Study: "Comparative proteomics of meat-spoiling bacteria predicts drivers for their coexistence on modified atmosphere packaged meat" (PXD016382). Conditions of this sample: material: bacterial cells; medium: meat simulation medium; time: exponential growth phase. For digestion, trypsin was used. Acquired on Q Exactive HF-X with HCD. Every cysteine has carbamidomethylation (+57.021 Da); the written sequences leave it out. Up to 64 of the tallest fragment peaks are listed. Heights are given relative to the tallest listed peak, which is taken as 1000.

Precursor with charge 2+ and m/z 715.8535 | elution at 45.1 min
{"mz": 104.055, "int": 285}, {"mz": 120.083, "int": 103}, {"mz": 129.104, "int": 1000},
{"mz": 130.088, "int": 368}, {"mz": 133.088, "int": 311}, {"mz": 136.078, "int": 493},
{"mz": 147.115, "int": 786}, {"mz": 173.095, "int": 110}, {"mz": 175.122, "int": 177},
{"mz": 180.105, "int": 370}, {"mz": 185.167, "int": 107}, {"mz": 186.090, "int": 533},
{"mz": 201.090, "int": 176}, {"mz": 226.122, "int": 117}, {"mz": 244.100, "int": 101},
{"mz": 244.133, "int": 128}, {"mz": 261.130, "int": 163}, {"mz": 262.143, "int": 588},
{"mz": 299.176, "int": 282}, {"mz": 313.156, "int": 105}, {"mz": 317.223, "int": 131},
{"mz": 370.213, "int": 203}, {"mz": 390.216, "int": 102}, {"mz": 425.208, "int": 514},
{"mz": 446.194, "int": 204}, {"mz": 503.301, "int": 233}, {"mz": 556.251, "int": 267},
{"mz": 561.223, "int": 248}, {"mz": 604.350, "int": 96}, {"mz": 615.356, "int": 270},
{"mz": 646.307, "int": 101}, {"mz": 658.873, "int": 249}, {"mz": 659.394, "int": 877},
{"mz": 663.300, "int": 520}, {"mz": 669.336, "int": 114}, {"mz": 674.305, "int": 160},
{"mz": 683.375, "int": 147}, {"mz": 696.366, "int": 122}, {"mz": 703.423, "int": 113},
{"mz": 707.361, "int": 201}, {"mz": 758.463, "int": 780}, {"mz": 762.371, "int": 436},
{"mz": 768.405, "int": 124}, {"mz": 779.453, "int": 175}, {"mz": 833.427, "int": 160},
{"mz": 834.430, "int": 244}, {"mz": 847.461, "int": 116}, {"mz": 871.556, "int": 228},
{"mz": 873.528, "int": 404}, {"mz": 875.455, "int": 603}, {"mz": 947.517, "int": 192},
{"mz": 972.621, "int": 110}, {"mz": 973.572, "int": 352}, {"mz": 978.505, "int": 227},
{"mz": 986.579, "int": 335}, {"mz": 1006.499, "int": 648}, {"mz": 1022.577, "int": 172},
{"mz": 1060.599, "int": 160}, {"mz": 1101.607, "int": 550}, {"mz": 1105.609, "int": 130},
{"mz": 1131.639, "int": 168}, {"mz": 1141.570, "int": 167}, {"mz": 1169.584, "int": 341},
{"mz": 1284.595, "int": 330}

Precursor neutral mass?
1429.692 Da, the result of (m/z minus 1.00728) times 2.

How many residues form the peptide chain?
Residue count: 11.

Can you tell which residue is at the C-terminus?
Lysine (K)

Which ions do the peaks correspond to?
147.115 y1 +K | 262.143 y2 +D | 425.208 y3 +Y | 556.251 y4 +M | 669.336 y5 +L | 768.405 y6 +V | 663.300 b5 | 762.371 b6 +V | 875.455 b7 +L | 1006.499 b8 +M | 1284.595 b10 +YD | 129.104 y1-H2O | 130.088 y1-NH3 | 244.133 y2-H2O | 847.461 a7 | 978.505 a8 | 104.055 immonium M | 136.078 immonium Y

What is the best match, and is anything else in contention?
RMYPDVLMYDK, 0.99

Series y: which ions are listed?
y1, y2, y3, y4, y5 and y6.

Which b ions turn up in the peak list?
b5, b6, b7, b8 and b10.